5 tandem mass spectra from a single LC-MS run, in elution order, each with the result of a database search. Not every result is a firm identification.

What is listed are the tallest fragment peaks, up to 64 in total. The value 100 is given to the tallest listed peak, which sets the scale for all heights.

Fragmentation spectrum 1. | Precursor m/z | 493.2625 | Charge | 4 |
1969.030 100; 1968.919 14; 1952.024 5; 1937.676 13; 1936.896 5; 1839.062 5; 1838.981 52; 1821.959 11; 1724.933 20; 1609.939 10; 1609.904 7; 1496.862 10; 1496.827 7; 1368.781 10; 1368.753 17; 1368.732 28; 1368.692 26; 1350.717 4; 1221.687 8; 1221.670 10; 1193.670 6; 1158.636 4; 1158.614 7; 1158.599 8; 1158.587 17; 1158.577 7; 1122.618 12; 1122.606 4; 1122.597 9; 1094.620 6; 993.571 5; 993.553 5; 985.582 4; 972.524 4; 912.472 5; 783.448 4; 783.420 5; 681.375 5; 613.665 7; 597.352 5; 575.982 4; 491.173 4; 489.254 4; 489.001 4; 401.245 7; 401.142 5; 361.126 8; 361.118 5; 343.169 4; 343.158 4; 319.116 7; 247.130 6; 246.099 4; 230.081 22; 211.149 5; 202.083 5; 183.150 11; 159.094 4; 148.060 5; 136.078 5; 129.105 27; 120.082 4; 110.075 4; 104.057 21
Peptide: MNDIKPIWQRPSKEVE, probability 0.99
Ion assignments: {"1838.981": "y15", "1368.732": "y11", "1724.933": "y14", "1158.587": "y9", "1821.959": "y15-17", "613.665": "y15^3", "1496.827": "y12", "1609.904": "y13", "247.130": "y2", "361.118": "b3", "148.060": "y1", "681.375": "internal PIWQR", "159.094": "W immonium", "489.254": "precursor-17^4+i", "972.524": "y8", "343.158": "internal NDI", "1350.717": "y11-18", "489.001": "precursor-17^4"}

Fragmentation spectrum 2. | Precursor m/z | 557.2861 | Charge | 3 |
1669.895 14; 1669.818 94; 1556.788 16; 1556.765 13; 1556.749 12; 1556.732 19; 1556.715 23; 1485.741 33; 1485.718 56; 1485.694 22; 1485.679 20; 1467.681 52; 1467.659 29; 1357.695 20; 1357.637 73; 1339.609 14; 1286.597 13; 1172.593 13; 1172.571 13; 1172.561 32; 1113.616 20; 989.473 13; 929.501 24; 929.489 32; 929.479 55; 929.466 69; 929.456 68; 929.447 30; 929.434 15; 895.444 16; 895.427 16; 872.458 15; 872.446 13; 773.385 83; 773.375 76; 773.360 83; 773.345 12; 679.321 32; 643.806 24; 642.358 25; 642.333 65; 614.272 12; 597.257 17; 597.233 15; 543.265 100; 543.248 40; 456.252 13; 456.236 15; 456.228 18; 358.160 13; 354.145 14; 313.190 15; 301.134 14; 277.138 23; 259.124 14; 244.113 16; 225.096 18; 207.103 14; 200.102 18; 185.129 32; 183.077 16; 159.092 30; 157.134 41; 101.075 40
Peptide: LAQANGWGVMVSHRSG, probability 0.99
Ion assignments: {"543.265": "y5", "1669.818": "precursor", "773.375": "y7", "1357.637": "y13", "929.466": "y9", "642.333": "y6", "1467.681": "y14-18", "157.134": "a2", "185.129": "b2", "679.321": "y13^2", "1172.561": "y11", "159.092": "W immonium", "643.806": "y12^2", "1485.694": "y14", "1556.732": "y15", "456.228": "y4", "313.190": "b3", "301.134": "internal GWG", "1339.609": "y13-18", "872.446": "y8", "1286.597": "y12"}

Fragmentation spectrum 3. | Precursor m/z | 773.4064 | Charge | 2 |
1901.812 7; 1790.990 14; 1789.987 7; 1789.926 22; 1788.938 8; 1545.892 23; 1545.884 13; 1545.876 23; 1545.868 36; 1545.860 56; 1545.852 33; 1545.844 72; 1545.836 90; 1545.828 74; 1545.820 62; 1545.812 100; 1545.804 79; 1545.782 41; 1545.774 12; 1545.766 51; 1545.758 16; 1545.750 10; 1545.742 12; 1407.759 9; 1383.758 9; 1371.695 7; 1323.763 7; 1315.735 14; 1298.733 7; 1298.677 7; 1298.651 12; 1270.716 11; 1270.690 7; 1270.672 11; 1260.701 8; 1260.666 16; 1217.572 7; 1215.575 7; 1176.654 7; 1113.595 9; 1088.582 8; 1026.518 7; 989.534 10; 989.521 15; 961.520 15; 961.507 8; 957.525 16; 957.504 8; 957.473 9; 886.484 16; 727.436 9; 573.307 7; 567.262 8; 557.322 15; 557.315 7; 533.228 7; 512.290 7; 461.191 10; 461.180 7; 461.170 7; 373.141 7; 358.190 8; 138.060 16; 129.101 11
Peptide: VGEFRAVTELGRPD, probability 0.90
Ion assignments: {"1545.828": "precursor", "1260.666": "y11", "886.484": "y8", "989.521": "b9", "961.520": "a9", "1315.735": "b12", "129.101": "a2", "1113.595": "y10", "957.504": "y9", "557.315": "y5", "1371.695": "y12-18", "1298.677": "b12-17"}

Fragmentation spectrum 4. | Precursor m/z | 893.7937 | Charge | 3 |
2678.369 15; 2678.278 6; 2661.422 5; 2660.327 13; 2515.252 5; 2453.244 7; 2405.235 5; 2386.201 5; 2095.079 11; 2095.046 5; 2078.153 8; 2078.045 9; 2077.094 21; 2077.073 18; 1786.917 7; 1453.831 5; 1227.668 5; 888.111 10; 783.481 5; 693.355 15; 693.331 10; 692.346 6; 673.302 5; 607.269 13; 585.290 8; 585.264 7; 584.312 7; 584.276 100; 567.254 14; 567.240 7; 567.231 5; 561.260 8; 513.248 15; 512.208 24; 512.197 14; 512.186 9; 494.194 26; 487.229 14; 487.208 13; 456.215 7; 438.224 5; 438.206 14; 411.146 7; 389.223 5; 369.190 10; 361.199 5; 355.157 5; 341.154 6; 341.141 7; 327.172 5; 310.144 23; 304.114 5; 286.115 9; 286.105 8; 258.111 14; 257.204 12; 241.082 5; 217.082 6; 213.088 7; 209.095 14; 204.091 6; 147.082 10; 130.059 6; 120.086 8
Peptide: EPSDTIENVKAKIQDKEGIPPDQQ, probability 0.60
Ion assignments: {"584.276": "y5", "310.144": "internal PPD", "258.111": "y2-17", "209.095": "b2-18", "438.206": "internal PPDQ", "512.197": "b5-18", "487.208": "y4", "888.111": "precursor-17^3", "147.082": "y1", "2078.045": "b19-18", "286.105": "internal SDT-18", "2453.244": "y22", "567.240": "y5-17", "411.146": "b4-18", "304.114": "internal SDT", "2515.252": "b23-18", "2405.235": "b22"}

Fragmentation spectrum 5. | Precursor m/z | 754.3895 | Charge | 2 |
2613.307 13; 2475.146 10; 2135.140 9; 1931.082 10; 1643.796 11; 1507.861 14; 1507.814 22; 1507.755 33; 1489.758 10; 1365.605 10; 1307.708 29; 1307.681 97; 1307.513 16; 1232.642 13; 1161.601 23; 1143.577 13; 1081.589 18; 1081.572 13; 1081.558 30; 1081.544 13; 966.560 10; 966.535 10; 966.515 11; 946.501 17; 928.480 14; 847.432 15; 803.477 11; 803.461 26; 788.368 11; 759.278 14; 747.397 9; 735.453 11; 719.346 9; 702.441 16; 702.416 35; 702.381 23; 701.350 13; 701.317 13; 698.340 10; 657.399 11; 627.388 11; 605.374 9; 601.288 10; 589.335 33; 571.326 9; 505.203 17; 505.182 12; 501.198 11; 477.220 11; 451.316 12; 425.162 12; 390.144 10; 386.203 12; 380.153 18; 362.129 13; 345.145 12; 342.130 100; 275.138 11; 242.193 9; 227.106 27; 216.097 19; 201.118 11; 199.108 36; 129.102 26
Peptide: LSPEDYTLKVSQAG, probability 0.99
Ion assignments: {"342.130": "internal PED", "1307.681": "y12", "702.416": "y7", "1507.755": "precursor", "589.335": "y6", "1081.558": "y10", "803.461": "y8", "380.153": "internal DYT", "505.203": "internal PEDY", "386.203": "internal VSQA", "345.145": "y4-17", "275.138": "y3", "788.368": "b7-18", "201.118": "b2", "966.535": "y9", "571.326": "y6-18"}

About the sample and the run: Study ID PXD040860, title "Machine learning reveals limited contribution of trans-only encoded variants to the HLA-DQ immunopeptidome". This one is from Homo sapiens. The sample: run type: fraction series; strain: IHW09100; material: HLA-homozygous B lymphoblastoid cells; medium: RPMI with 15% fetal bovine serum and sodium pyruvate; extract: HLA-DQ-bound peptides (SPVL3 antibody affinity eluate); fraction: RP-HPLC fraction 20. Undigested sample; no protease applied. Note that the instrument was TripleTOF 5600.